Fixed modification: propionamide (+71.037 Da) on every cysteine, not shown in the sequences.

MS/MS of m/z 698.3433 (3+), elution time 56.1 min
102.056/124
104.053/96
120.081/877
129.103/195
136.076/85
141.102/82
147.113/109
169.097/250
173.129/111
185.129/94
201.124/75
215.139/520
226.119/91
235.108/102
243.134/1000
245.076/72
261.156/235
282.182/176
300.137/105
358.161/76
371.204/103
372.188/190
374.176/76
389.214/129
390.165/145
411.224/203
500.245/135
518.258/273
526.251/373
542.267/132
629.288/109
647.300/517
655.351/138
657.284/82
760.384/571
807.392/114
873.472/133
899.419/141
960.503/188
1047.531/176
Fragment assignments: 102.056 imm. E | 104.053 imm. M | 120.081 imm. F | 129.103 y1-H2O+ | 141.102 internal-PA-CO | 147.113 y1+ | 169.097 internal-PA | 173.129 internal-SL-CO | 185.129 internal-AL | 201.124 internal-SL | 215.139 a2+ | 235.108 internal-FS | 243.134 b2+ | 245.076 internal-ED | 261.156 y2+ | 282.182 internal-PAL | 300.137 internal-MPA | 358.161 internal-LED | 371.204 y3-H2O+ | 372.188 y3-NH3+ | 374.176 b3+ | 389.214 y3+ | 411.224 internal-PALE | 500.245 y4-H2O+ | 518.258 y4+ | 526.251 internal-PALED | 542.267 b5+ | 629.288 y5-H2O+ | 647.300 y5+ | 655.351 b6+ | 760.384 y6+ | 873.472 y7+ | 899.419 b8+ | 960.503 y8+ | 1047.531 y9+
Interpretation: LEMPALEDFSSLLEEQNK (prob. 99%)
Modifications: none; Chemical formula: C91H145N21O33S; Calculated monoisotopic mass: 2092.0034 Da; Matched intensity: 94%; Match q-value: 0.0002

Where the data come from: Digestion of the proteins employed trypsin. Spectrometer: Q Exactive.